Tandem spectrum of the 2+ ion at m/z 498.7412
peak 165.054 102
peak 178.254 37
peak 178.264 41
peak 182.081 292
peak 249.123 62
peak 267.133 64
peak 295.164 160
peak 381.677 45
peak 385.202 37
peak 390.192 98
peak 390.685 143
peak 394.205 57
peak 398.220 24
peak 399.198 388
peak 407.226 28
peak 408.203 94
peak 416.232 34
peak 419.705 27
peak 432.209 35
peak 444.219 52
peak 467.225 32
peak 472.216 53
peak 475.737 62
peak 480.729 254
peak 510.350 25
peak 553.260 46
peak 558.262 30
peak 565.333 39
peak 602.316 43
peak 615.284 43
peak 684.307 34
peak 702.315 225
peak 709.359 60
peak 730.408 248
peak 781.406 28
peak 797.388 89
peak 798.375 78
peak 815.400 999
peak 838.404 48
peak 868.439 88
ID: GTERNGSLY (prob. 99%)
Mods: none | Elemental formula: C41H65N13O16 | Mass error: +0.6 ppm | Cleavages seen: 7 of 8 | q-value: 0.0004 | Residues the ladder does not order: G1-T2
Explained peaks: y1 at 182.081; y2 at 295.164; b8-18(2+) at 399.198; b8(2+) at 408.203; y7(2+) at 419.705; b4 at 444.219; y5 at 553.260; b5 at 558.262; b6 at 615.284; b7-18 at 684.307; b7 at 702.315; y6 at 709.359; b8-18 at 797.388; b8-17 at 798.375; b8 at 815.400; y7 at 838.404
Another precursor seems to contribute: KSTDVAKTF [z=2] - y2 at 267.133; b4 at 432.209; y5 at 565.333; b6 at 602.316; b7 at 730.408; y7 at 781.406; y8 at 868.439

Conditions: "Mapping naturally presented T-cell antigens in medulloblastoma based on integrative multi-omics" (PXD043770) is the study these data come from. Species of origin: Homo sapiens. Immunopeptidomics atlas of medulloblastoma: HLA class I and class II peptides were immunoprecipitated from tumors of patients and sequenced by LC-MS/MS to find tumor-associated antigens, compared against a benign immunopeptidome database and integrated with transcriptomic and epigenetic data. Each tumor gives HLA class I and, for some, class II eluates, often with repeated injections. Sample details: material: brain tumor tissue; clinical group: medulloblastoma; extract: HLA class I immunoprecipitation (W6/32). Peptides analyzed as is, no protease digest. The peptide ions were fragmented by CID; the mass spectrometer was Orbitrap Fusion Lumos.